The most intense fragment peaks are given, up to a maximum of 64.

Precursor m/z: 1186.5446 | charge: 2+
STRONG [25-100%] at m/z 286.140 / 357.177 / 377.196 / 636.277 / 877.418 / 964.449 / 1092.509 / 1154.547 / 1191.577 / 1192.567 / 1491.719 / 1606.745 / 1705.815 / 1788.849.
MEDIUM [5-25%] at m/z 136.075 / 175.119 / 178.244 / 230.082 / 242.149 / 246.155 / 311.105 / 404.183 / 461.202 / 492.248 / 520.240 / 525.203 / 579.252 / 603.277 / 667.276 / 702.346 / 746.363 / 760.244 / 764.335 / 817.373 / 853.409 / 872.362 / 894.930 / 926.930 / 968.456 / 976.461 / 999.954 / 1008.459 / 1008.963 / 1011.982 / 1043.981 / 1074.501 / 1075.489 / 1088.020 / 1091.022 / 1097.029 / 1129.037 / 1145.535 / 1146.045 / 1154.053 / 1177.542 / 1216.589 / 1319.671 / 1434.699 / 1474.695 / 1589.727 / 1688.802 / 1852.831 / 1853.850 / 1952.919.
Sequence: DGLAYM(ox)VDGN(deam)KVQSLQGSDMAR, probability 99%
Calculated mass: 2371.0784 Da; Precursor mass error: -1.6 ppm; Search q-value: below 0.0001; Measured neutral mass: 2371.075 Da; Order not shown by the fragments: G2-L3, S18-D19
Marked peaks: Imm-Y (136.075), y1 (175.119), internal LQ (242.149), y2 (246.155), b3 (286.140), internal YM(ox) (311.105), b4 (357.177), y3 (377.196), a5 (492.248), b5 (520.240), internal YM(ox)VD (525.203), y5 (579.252), b6-CH4SO (603.277), y6 (636.277), b6 (667.276), b7-CH4SO (702.346), y14++ (746.363), y7 (764.335), b8-CH4SO (817.373), y16++ (853.409), y8 (877.418), y17-CH4SO++ (894.930), y17++ (926.930), y9 (964.449), y18-CH4SO++ (976.461), y18-NH3++ (999.954), y18++ (1008.459), y18++ isotope (1008.963), y19-CH4SO++ (1011.982), y19++ (1043.981), y10-H2O (1074.501), y10-NH3 (1075.489), y10 (1092.509), y21-CH4SO++ (1097.029), y21++ (1129.037), prec-CH4SO++ (1154.547), prec-H2O++ (1177.542), y11 (1191.577), b12-CH4SO (1216.589), y12 (1319.671), y13 (1434.699), y14-NH3 (1474.695), y14 (1491.719), y15-NH3 (1589.727), y15 (1606.745), y16-NH3 (1688.802), y16 (1705.815), y17-CH4SO (1788.849)

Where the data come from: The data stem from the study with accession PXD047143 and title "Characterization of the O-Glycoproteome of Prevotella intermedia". The sample was obtained from Prevotella intermedia ATCC 25611 = DSM 20706. Recorded for this sample: strain: ATCC 25611. Peptides were generated by digestion with trypsin. The instrument was Orbitrap Fusion Lumos.